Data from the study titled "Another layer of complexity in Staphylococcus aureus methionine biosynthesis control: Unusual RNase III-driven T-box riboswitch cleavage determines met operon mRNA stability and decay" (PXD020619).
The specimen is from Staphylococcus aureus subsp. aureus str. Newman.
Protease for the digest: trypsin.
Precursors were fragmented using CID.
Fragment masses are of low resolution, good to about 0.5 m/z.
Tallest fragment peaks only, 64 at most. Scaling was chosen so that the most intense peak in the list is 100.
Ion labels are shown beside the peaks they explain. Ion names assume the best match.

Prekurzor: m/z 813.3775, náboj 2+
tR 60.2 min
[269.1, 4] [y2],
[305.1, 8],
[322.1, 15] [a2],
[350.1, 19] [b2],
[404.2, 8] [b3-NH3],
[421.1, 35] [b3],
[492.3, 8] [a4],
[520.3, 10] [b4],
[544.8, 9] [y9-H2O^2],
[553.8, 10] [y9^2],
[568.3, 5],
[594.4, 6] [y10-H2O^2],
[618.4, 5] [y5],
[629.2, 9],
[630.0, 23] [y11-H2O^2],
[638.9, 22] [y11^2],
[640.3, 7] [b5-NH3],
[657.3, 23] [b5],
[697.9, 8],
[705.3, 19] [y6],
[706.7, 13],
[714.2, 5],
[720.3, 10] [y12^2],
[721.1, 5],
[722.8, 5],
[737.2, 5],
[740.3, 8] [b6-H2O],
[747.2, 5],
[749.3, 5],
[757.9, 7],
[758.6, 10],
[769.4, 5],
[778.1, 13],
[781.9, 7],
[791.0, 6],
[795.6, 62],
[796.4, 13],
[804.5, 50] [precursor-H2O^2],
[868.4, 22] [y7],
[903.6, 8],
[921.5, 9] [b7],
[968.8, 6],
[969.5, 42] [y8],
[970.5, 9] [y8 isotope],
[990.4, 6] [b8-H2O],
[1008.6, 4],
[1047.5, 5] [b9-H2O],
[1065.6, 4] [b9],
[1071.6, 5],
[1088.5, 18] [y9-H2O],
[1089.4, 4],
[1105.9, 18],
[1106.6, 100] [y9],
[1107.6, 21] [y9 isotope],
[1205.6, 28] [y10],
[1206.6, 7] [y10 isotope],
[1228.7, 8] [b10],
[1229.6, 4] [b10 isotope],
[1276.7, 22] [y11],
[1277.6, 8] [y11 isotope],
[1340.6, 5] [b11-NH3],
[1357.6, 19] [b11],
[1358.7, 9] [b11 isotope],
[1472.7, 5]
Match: WYAVHTYSGYENK(+8)
Estimated confidence: 99%
Theoretical neutral mass: 1624.7402 Da
Precursor mass error: +0.2 ppm
Share of listed intensity explained: 72%
Bonds covered: 11 of 12
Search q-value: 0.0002
Source protein: Transcription termination/antitermination protein NusG (nusG, P0C1S3)
Residues: 10-22
Protein's organism: Staphylococcus aureus